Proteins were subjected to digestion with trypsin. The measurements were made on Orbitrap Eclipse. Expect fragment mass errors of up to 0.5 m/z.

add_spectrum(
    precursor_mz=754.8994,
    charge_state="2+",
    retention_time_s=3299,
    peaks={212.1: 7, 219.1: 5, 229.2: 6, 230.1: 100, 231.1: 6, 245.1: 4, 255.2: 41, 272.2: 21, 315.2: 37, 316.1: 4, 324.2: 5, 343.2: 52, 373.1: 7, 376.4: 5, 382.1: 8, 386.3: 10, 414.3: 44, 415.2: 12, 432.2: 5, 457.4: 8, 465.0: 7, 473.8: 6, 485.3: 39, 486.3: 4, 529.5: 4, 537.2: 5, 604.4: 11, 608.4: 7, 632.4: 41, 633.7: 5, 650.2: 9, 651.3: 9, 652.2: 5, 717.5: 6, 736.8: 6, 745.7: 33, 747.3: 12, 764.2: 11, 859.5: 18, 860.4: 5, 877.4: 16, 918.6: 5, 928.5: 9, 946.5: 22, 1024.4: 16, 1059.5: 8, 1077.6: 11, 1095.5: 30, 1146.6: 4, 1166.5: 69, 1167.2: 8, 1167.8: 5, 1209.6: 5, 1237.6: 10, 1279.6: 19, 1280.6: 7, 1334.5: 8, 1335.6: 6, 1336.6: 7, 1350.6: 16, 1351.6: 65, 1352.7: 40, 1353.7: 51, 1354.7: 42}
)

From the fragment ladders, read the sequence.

The neutral mass calculated from the precursor m/z 754.8994 and charge 2+ is 1507.784 Da.

Series: y; read from: C-terminus; start: water plus a proton (19.018):
y2 272.2: +253.2 = a gap that may be P + R (this step gives no order)
y3 432.2: +160.0 = C(+57.02)
y5 650.2: +218.0 = a gap that may be A + F, or A + M(+15.99), or M + S (this step gives no order)
y6 764.2: +114.0 = N
y7 877.4: +113.2 = L/I
y8 1024.4: +147.0 = F
y9 1095.5: +71.1 = A
y10 1166.5: +71.0 = A
Beyond the last y ion, up to the whole peptide (MH+): 342.3 = L/I with the terminal +229.16

b-ion series, N-terminus onward, starting at 1.007 (a proton):
b1 343.2: +342.2 = L/I with the terminal +229.16
b2 414.3: +71.1 = A
b3 485.3: +71.0 = A
b4 632.4: +147.1 = F
b6 859.5: +227.1 = a gap that may be A + R, or L/I + N, or Q + V (this step gives no order)
b7 946.5: +87.0 = S
b8 1077.6: +131.1 = M
b9 1237.6: +160.0 = C(+57.02)
b10 1334.5: +96.9 = P
Remainder from the last b ion to MH+ minus water: 156.3 = R

With a calculated mass of 1507.784 Da, (tmt)-LAAFLNSMC(cam)PR is the matched peptide. The masses do not tell L from I, so that choice is not read from the ladders.

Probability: 0.99
Peaks accounted for: y2-NH3 = 255.2; y2 = 272.2; a1 = 315.2; b1 = 343.2; a2 = 386.3; b2 = 414.3; y3 = 432.2; a3 = 457.4; b3 = 485.3; b3 isotope = 486.3; a4 = 604.4; b4 = 632.4; y5 = 650.2; a5 = 717.5; parent-H2O²⁺ = 745.7; y6-NH3 = 747.3; y6 = 764.2; b6 = 859.5; y7 = 877.4; a7 = 918.6; b7-H2O = 928.5; b7 = 946.5; y8 = 1024.4; b8-H2O = 1059.5; b8 = 1077.6; y9 = 1095.5; y10 = 1166.5; a9 = 1209.6; b9 = 1237.6; b10 = 1334.5; b10 isotope = 1335.6